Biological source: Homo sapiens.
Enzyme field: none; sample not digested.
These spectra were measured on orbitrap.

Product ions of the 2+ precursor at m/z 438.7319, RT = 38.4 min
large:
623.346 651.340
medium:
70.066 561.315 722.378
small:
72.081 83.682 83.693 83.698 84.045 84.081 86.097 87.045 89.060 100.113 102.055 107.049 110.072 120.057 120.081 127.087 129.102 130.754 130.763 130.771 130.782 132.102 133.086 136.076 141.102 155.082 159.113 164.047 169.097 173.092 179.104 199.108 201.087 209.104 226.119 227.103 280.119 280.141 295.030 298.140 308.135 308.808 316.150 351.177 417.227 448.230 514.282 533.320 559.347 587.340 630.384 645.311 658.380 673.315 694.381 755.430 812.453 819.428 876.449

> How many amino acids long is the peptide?
9 residues.

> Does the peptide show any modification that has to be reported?
Negative.

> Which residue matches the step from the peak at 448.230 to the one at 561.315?
Spacing 113.085 -> leucine or isoleucine (L/I), residue mass 113.084.

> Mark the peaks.
  316.150 y3+
  209.104 b2+
  280.141 b3+
  351.177 b4+
  448.230 b5+
  561.315 b6+
  201.087 y2-H2O+
  298.140 y3-H2O+
  533.320 a6+
  70.066 Imm-P
  84.045 Imm-E-H2O
  86.097 Imm-L/I
  102.055 Imm-E
  110.072 Imm-H

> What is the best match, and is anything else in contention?
AHAAPLPEA, 0.99

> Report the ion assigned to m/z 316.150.
m/z: 316.150 | Ion: y3+ | Description: the last 3 residues (PEA), charge 1+

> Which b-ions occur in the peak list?
b2, b3, b4, b5 and b6.

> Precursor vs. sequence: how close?
-1.0 ppm, based on a calculated m/z of 438.7323.

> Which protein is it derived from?
Kinase suppressor of Ras 1 (KSR1, Q8IVT5), residues 531 to 539.